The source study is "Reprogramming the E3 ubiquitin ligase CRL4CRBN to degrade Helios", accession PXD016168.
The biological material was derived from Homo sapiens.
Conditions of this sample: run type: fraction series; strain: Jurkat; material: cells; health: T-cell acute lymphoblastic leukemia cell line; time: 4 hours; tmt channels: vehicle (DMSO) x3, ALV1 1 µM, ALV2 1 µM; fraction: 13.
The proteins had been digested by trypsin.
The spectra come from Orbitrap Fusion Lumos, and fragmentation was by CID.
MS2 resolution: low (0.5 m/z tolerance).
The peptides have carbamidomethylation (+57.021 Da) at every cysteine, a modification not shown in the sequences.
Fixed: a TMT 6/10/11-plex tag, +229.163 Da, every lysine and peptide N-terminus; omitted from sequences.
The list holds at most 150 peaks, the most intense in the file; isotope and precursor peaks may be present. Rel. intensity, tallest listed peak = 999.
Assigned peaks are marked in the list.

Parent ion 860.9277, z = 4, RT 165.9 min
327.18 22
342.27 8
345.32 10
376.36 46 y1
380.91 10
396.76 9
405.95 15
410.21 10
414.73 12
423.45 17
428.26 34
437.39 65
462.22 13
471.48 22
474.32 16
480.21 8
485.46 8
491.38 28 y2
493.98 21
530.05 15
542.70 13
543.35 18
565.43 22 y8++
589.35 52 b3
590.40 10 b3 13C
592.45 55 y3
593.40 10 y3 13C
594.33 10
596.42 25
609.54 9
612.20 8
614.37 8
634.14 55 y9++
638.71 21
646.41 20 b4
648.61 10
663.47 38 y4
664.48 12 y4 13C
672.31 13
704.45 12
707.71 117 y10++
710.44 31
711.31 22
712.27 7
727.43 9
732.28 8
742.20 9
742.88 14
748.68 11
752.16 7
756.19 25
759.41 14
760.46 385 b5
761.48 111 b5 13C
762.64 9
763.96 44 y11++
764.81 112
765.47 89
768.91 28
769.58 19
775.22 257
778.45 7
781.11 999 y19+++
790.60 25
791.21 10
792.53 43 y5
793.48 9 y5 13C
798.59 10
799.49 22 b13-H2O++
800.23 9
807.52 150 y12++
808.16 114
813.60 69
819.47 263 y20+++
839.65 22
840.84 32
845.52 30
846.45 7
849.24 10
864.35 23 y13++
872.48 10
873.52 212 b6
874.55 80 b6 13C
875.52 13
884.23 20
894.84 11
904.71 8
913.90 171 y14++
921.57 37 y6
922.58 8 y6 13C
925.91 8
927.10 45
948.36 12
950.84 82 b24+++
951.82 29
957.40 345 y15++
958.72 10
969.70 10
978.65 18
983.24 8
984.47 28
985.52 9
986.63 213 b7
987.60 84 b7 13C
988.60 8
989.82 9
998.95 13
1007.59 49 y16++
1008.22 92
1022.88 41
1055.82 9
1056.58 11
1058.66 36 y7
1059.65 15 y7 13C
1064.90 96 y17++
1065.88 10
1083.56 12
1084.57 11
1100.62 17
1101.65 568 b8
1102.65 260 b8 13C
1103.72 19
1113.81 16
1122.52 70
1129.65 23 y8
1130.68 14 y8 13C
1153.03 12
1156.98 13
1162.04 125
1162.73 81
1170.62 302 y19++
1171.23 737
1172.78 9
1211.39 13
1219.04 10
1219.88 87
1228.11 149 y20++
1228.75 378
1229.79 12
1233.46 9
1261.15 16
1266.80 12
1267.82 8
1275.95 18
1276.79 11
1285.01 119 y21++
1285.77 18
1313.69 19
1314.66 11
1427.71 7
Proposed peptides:
* DEDGNILDPDNTSVISLFHAHEEATDK 0.99
Mods: only the fixed ones; Elemental formula: C142[13C]8H232N36[15N]2O54; Monoisotopic mass: 3439.6785 Da; Precursor error: +0.9 ppm; Share of listed intensity explained: 60%; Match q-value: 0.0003; Protein match: Dedicator of cytokinesis protein 2 (DOCK2, Q92608); Taxon: Homo sapiens; Observed mass: 3439.682 Da; Order not fixed by the main ion series: D1-D3, P9-D10